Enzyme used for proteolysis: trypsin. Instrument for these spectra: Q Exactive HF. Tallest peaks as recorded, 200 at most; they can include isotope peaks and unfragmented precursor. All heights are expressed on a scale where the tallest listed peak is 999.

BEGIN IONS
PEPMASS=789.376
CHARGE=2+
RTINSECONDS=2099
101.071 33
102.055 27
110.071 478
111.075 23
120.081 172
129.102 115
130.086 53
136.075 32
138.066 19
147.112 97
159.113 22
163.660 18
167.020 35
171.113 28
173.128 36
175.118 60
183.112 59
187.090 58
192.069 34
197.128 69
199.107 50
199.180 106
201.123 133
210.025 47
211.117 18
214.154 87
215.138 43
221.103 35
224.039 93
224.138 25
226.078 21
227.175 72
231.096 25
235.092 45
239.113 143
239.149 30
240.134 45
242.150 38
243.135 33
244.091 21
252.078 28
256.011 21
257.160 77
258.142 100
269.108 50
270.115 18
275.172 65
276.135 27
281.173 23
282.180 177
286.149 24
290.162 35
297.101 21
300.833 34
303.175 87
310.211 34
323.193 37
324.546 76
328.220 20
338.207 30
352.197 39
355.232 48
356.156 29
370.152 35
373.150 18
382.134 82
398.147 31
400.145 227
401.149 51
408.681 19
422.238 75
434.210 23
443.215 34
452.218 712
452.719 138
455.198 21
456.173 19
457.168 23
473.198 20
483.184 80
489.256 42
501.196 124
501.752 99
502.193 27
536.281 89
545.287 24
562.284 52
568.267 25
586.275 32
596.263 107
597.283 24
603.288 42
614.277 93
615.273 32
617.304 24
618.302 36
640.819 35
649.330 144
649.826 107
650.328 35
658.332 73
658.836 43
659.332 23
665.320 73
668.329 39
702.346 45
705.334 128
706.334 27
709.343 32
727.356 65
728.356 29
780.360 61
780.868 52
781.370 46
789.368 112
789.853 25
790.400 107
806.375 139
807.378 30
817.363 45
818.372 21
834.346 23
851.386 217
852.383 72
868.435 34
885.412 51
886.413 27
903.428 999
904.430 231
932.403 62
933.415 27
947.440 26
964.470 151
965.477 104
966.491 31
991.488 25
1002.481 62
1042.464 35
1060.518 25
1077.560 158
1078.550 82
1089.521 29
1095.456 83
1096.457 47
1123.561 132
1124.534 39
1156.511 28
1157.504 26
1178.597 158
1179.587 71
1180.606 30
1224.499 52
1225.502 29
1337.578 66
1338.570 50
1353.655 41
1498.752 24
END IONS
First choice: MMHTLLGEENFQK, probability 99%
Modified residues: none
Formula: C68H108N18O21S2
Bonds covered: 10 of 12
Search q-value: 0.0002
Residues whose order the peaks leave open: G7-E8
Peak assignments: 101.071 -> imm. Q, 102.055 -> imm. E, 110.071 -> imm. H, 111.075 -> imm. H 13C, 120.081 -> imm. F, 129.102 -> y1-H2O, 130.086 -> y1-NH3, 147.112 -> y1, 235.092 -> a2, 257.160 -> y2-H2O, 258.142 -> y2-NH3, 275.172 -> y2, 310.211 -> int(TLL-H2O), 328.220 -> int(TLL), 352.197 -> int(HTL), 370.152 -> int(MHT), 382.134 -> b3-H2O, 400.145 -> b3, 401.149 -> b3 13C, 422.238 -> y3, 473.198 -> a4, 483.184 -> b4-H2O, 501.196 -> b4, 536.281 -> y4, 596.263 -> b5-H2O, 614.277 -> b5, 649.330 -> y11-H2O++, 649.826 -> y11-H2O++ 13C, 650.328 -> y11-H2O++ 13C2, 658.332 -> y11++, 658.836 -> y11++ 13C, 659.332 -> y11++ 13C2, 665.320 -> y5, 709.343 -> b6-H2O, 727.356 -> b6, 728.356 -> b6 13C, 780.360 -> p-H2O++, 780.868 -> p-H2O++ 13C, 781.370 -> p-H2O++ 13C2, 789.368 -> p++, 851.386 -> y7, 852.383 -> y7 13C, 947.440 -> y8-NH3, 964.470 -> y8, 965.477 -> y8 13C, 1042.464 -> b9, 1060.518 -> y9-NH3, 1077.560 -> y9, 1156.511 -> b10, 1157.504 -> b10 13C, 1178.597 -> y10